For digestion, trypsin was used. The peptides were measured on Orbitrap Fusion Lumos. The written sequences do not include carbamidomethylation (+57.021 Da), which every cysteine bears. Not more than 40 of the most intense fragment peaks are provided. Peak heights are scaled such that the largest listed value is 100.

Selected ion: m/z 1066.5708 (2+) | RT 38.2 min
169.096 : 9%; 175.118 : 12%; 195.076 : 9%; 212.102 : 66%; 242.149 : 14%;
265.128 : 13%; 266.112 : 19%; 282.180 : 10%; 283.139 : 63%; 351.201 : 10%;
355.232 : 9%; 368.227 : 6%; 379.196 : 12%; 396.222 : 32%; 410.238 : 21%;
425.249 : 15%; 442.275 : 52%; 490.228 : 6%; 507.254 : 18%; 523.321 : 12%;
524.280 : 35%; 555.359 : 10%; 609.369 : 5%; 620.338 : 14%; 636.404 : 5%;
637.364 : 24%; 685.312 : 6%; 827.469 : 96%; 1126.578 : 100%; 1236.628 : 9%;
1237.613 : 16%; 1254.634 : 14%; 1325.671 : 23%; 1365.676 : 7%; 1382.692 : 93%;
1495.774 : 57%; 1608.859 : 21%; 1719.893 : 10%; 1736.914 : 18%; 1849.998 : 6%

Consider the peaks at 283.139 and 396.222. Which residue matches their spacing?
The residue matching the gap of 113.083 is leucine or isoleucine (L/I), residue mass 113.084.

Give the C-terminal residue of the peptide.
Arginine (R)

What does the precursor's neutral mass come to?
2131.127 Da [(m/z − 1.00728) × 2].

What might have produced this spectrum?
NPAIQIIGAQPSDGSQIPGIR
How sure: confident, 99%

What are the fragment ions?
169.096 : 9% int PA; 175.118 : 12% y(1)+; 195.076 : 9% b(2)-NH3+; 212.102 : 66% b(2)+; 242.149 : 14% int IQ;
265.128 : 13% b(3)-H2O+; 266.112 : 19% b(3)-NH3+; 282.180 : 10% int PAI; 283.139 : 63% b(3)+; 351.201 : 10% n/a;
355.232 : 9% int IQI; 368.227 : 6% a(4)+; 379.196 : 12% b(4)-NH3+; 396.222 : 32% b(4)+; 410.238 : 21% int PAIQ;
425.249 : 15% y(4)-NH3+; 442.275 : 52% y(4)+; 490.228 : 6% n/a; 507.254 : 18% b(5)-NH3+; 523.321 : 12% int PAIQI;
524.280 : 35% b(5)+; 555.359 : 10% y(5)+; 609.369 : 5% a(6)+; 620.338 : 14% b(6)-NH3+; 636.404 : 5% int PAIQII;
637.364 : 24% b(6)+; 685.312 : 6% n/a; 827.469 : 96% y(8)+; 1126.578 : 100% y(11)+; 1236.628 : 9% y(12)-H2O+;
1237.613 : 16% y(12)-NH3+; 1254.634 : 14% y(12)+; 1325.671 : 23% y(13)+; 1365.676 : 7% y(14)-NH3+; 1382.692 : 93% y(14)+;
1495.774 : 57% y(15)+; 1608.859 : 21% y(16)+; 1719.893 : 10% y(17)-NH3+; 1736.914 : 18% y(17)+; 1849.998 : 6% y(18)+

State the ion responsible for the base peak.
That's y(11)+ at m/z 1126.578, in other words the last 11 residues (PSDGSQIPGIR), charge 1+.

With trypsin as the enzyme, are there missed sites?
It has none.

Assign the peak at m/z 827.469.
The peak at m/z 827.469 is y(8)+: the last 8 residues (GSQIPGIR), charge 1+.

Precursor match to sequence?
Theoretical m/z = 1066.5766, thus error = -5.4 ppm.